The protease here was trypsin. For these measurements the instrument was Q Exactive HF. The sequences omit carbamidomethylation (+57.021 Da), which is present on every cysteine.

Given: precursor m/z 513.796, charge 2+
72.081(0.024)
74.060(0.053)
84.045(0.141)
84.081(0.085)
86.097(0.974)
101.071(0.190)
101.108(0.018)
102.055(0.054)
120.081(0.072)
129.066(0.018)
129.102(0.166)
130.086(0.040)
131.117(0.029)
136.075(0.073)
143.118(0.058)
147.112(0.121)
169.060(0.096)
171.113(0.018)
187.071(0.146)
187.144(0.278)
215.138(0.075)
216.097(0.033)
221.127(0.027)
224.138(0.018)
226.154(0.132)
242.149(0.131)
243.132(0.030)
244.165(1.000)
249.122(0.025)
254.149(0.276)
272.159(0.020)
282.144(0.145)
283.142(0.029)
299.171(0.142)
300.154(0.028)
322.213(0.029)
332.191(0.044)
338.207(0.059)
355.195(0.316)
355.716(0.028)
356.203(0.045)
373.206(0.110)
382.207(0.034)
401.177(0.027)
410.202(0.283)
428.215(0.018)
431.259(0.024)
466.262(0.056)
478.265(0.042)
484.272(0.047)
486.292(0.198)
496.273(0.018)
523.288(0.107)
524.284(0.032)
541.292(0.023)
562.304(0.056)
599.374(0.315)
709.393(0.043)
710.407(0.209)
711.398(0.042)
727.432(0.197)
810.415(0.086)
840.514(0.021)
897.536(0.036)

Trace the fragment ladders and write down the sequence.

The precursor appears at m/z 513.796 with charge 2+; its neutral mass is 1025.577 Da.

y ladder (C-terminus first), start = water + proton (19.018):
y1 147.112: +128.094 = K
y2 244.165: +97.053 = P
y3 373.206: +129.041 = E
y4 486.292: +113.086 = L/I
y5 599.374: +113.082 = L/I
y6 727.432: +128.058 = Q
y7 840.514: +113.082 = L/I
y8 897.536: +57.022 = G
Whole peptide (MH+) minus the last y ion: 129.05 = E

b ladder from the N-terminus, baseline proton = 1.007:
b? 187.071: +186.064 = a gap (could be W, or A + D, or E + G, in either order)
b? 300.154: +113.083 = L/I
b? 428.215: +128.061 = Q
b? 541.292: +113.077 = L/I

Matched to EGIQLLEPK, 1025.576 Da calc. The masses do not tell L from I, so that choice is not read from the ladders.

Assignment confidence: confident
Fragment annotation: 84.05 Imm-E-H2O; 84.08 Imm-K-NH3; 86.10 Imm-L/I; 101.07 Imm-Q; 101.11 Imm-K; 102.06 a1; 129.10 y1-H2O; 130.09 y1-NH3; 143.12 GI-CO internal; 147.11 y1; 169.06 b2-H2O; 171.11 GI internal; 187.07 b2; 215.14 LE-CO internal; 226.15 y2-H2O; 242.15 IQ internal; 243.13 LE internal; 244.17 y2; 272.16 a3; 282.14 b3-H2O; 299.17 GIQ internal; 300.15 b3; 355.20 y3-H2O; 373.21 y3; 410.20 b4-H2O; 428.22 b4; 484.27 QLLE internal; 486.29 y4; 523.29 b5-H2O; 541.29 b5; 599.37 y5; 710.41 y6-NH3; 727.43 y6; 840.51 y7; 897.54 y8